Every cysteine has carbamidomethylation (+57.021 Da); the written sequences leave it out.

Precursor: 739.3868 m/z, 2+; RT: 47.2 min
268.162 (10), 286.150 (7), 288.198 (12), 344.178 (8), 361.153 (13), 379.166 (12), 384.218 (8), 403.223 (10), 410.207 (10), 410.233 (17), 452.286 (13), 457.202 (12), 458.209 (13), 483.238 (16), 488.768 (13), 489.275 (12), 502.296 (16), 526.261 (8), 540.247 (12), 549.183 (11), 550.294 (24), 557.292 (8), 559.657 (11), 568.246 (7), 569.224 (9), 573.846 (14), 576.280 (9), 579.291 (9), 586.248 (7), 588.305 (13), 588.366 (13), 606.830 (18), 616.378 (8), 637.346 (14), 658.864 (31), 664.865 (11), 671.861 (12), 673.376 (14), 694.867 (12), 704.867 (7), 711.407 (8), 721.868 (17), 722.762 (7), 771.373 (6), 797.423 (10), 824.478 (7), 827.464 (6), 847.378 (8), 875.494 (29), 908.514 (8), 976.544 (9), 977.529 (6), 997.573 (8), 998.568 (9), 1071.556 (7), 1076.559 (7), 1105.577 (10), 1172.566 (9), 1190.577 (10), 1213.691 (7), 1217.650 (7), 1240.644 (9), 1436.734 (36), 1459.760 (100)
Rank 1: QPFETPYLVDLR, 0.99
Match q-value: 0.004
Protein match: histidine kinase (cenK, A0A0H3C509)
Location: 112-123
Neutral mass: 1476.759 Da
Residues the ladder does not order: Q1-F3, P6-L8, L11-R12
Peak annotations:
y7+	875.494
y4+	502.296
y8++	488.768
y2+	288.198
y9+	1105.577
y3+	403.223
b10+	1190.577
b10-H2O+	1172.566
y8+	976.544
b5-NH3+	586.248

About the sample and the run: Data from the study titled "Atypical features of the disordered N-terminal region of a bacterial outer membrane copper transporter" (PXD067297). The sample material stems from Caulobacter vibrioides NA1000. Conditions of this sample: strain: NA1000; medium: PYE. Digestion protease: trypsin. MS/MS acquired on timsTOF Pro.